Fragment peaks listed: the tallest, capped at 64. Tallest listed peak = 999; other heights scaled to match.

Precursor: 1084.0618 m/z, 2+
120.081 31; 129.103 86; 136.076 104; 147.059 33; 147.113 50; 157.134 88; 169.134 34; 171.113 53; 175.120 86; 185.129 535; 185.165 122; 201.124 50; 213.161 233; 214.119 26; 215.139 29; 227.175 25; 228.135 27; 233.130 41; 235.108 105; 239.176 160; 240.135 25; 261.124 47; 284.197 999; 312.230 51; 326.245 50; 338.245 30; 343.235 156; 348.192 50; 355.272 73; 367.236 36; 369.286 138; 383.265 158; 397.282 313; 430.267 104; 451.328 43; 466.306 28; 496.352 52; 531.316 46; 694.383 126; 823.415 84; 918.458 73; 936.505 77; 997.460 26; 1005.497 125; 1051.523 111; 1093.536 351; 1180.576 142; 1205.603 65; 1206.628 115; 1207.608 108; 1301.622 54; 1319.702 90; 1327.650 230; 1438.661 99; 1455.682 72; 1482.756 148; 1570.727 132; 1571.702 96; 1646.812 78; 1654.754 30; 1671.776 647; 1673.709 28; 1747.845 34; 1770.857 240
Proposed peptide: IAVLVTDQFEDIEYTSPVK
Probability: 0.99
Modified residues: none
Elemental formula: C99H155N21O33
Matched intensity: 69%
Bond coverage: 15 of 18
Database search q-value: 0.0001
Protein: Putative cysteine protease YraA (yraA, O06006)
Residues: 5-23
Species: Bacillus subtilis
Measured neutral mass: 2166.109 Da
Peak assignments: 120.081: imm(F), 129.103: y1-H2O, 136.076: imm(Y), 147.113: y1, 157.134: a2, 171.113: int(AV), 185.129: b2, 185.165: int(VL-CO), 201.124: int(VT), 213.161: int(VL), 284.197: b3, 312.230: int(VLV), 343.235: y3, 369.286: a4, 383.265: int(AVLV), 397.282: b4, 430.267: y4, 496.352: b5, 531.316: y5, 694.383: y6, 823.415: y7, 936.505: y8, 1051.523: y9, 1180.576: y10, 1327.650: y11, 1438.661: y12-NH3, 1570.727: y13, 1654.754: y14-NH3, 1671.776: y14, 1770.857: y15

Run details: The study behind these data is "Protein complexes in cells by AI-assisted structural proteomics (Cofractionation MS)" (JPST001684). Derived from Bacillus subtilis subsp. subtilis str. 168. Conditions of this sample: strain: 168. Digestion protease: trypsin. Data acquired on Q Exactive.